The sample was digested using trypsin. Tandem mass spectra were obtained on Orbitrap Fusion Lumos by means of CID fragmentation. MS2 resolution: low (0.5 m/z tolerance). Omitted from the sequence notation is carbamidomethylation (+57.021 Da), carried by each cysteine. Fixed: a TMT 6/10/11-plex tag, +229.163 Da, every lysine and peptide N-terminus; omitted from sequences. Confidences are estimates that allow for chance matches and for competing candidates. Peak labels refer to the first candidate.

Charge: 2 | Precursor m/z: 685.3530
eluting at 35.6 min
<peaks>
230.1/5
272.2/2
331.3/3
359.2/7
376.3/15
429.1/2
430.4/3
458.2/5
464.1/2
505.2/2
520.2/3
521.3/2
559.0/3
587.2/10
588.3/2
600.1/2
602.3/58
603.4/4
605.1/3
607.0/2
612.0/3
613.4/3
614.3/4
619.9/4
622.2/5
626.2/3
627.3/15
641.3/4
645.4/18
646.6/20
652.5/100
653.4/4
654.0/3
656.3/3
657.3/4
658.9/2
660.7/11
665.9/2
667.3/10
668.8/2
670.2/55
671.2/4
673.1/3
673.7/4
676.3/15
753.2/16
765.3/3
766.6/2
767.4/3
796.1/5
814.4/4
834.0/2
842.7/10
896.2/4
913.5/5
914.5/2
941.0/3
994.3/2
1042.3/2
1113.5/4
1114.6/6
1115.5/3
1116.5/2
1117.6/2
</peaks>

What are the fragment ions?
y(3) = 602.3, b(4)-H3PO4 = 670.2, parent-H2O++ = 676.3, y(1) = 376.3, b(3) = 587.2, y(6)-H3PO4 = 913.5, b(2) = 458.2, y(5)-H3PO4 = 814.4, b(4)-H3PO4 13C = 671.2, y(3) 13C = 603.4, b(5)-H3PO4 = 767.4, a(1) = 331.3, a(2) = 430.4, y(4)-H2O = 765.3, y(6)-H3PO4 13C = 914.5, b(6) = 994.3, b(3) 13C = 588.3, y(2) = 505.2

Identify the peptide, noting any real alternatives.
EVET(+79.97)PEK [99%]

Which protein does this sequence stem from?
Serine/threonine-protein kinase tousled-like 2 (TLK2, Q86UE8), residues 49 to 55.